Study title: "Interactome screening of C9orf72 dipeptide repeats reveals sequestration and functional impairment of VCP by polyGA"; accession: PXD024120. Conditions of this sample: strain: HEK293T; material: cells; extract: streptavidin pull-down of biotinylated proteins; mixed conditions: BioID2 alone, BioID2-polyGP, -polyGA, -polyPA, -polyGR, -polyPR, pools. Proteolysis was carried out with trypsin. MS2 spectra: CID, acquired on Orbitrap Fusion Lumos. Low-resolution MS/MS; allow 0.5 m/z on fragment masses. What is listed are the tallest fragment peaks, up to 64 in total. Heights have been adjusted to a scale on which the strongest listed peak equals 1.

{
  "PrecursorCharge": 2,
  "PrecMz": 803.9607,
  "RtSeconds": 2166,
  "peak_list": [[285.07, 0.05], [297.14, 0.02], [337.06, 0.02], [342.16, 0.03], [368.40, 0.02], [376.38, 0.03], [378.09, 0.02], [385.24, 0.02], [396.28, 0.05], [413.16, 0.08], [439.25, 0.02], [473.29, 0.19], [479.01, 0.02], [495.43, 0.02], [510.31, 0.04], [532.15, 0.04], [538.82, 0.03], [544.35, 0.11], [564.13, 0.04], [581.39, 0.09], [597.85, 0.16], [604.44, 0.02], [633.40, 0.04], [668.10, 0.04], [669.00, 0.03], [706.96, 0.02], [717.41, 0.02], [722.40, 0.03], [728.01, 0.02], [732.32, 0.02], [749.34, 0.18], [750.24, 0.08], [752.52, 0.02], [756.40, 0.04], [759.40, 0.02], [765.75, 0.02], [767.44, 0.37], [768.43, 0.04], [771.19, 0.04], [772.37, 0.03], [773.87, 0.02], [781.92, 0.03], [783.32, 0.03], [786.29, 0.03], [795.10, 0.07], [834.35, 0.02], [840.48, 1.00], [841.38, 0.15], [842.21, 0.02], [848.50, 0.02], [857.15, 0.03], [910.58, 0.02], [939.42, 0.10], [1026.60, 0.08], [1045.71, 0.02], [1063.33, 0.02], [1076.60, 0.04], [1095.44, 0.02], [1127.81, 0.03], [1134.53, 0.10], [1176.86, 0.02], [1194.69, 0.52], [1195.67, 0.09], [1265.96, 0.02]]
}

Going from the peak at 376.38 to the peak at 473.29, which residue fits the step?
With a residue mass of 97.05, proline (P) matches the gap of 96.91.

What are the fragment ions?
m/z 376.38: y(1) +K(tmt)
m/z 473.29: y(2) +P
m/z 544.35: y(3) +A
m/z 840.48: y(6) +PAQ
m/z 939.42: y(7) +V
m/z 1026.60: y(8) +S
m/z 1194.69: y(10) +PA
m/z 597.85: y(10)++
m/z 633.40: y(11)++ +A
m/z 342.16: b(4)
m/z 413.16: b(5) +A
m/z 510.31: b(6) +P
m/z 581.39: b(7) +A
m/z 767.44: b(9) +SV
m/z 1134.53: b(13)
m/z 396.28: b(5)-NH3
m/z 749.34: b(9)-H2O
m/z 385.24: a(5)
m/z 795.10: parent-H2O++
m/z 750.24: b(9)-H2O M+1
m/z 841.38: y(6) M+1
m/z 1195.67: y(10) M+1

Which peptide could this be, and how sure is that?
1. AQAAAPASVPAQAPK(tmt) [0.99]